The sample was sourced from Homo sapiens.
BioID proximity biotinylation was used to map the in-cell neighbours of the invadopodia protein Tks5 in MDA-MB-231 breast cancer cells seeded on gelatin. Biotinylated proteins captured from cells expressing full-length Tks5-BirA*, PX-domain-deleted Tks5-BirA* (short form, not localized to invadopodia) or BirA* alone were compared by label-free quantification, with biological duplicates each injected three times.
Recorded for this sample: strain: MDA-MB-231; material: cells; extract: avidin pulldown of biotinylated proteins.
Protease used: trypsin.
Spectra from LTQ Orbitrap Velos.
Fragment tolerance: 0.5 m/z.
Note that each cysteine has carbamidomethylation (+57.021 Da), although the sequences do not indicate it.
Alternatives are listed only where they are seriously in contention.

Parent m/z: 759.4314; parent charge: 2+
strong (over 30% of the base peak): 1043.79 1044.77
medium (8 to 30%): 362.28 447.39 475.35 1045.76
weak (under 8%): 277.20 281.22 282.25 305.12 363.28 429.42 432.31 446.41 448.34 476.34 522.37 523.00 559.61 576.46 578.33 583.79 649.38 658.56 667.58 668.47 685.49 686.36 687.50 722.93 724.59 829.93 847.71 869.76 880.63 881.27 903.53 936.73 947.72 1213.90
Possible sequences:
  (+26)-MFGIPVVVAVNAFK	0.35
  none of these	0.65
Annotation:
305.12  b2
362.28  b3
363.28  b3 isotope
447.39  a4
475.35  b4
476.34  b4 isotope
578.33  y5
649.38  y6
847.71  y8
869.76  b8
1043.79  y10
1044.77  y10 isotope
1213.90  y12